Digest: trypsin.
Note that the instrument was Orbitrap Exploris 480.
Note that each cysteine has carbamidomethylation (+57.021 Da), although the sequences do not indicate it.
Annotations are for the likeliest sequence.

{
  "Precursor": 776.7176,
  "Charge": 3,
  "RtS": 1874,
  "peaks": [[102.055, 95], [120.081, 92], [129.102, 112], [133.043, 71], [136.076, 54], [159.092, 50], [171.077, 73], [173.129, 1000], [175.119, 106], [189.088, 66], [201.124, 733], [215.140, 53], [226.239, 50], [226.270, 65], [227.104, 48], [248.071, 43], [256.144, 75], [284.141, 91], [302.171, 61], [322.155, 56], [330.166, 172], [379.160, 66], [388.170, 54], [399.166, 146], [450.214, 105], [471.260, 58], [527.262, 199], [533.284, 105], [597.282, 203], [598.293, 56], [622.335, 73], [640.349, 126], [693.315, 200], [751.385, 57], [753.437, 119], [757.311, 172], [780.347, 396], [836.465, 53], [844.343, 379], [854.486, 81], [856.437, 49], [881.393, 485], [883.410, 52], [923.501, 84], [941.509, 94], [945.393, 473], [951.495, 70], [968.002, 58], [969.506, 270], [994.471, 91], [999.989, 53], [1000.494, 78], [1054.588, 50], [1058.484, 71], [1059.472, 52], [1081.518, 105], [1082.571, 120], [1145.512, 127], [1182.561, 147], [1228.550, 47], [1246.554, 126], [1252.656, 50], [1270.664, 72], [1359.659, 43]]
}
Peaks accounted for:
m/z 175.119: y1 +R
m/z 322.155: y2 +M(ox)
m/z 450.214: y3 +Q
m/z 597.282: y4 +F
m/z 757.311: y5 +C
m/z 379.160: y5(2+)
m/z 844.343: y6 +S
m/z 945.393: y7 +T
m/z 1058.484: y8 +L
m/z 1145.512: y9 +S
m/z 1246.554: y10 +T
m/z 1359.659: y11 +I
m/z 999.989: y16(2+)
m/z 201.124: b2 +SL
m/z 330.166: b3 +E
m/z 969.506: b8
m/z 1270.664: b11 +ITS
m/z 693.315: y5-64
m/z 780.347: y6-64
m/z 881.393: y7-64
m/z 1182.561: y10-64
m/z 1228.550: y10-18
m/z 951.495: b8-18
m/z 533.284: b9-17(2+)
m/z 1252.656: b11-18
m/z 173.129: a2
m/z 302.171: a3
m/z 941.509: a8
m/z 171.077: internal-TS-18
m/z 189.088: internal-TS
m/z 215.140: internal-IT
m/z 227.104: internal-EP
m/z 248.071: internal-SC
m/z 256.144: internal-PW-28
m/z 284.141: internal-PW
m/z 399.166: internal-PWD
m/z 527.262: internal-PWDK
m/z 640.349: internal-PWDKL
m/z 102.055: E immonium
m/z 120.081: F immonium
m/z 133.043: C(cam) immonium
m/z 159.092: W immonium
m/z 1000.494: y16(2+) isotope
Top candidate: SLEPWDKLITSLTSCFQM(ox)R
Confidence: high, 99%
Chemical formula: C102H162N26O32S2 | Calculated monoisotopic mass: 2327.1290 Da | Error: +0.9 ppm | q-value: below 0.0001 | Order not shown by the fragments: S1-L2, P4-L8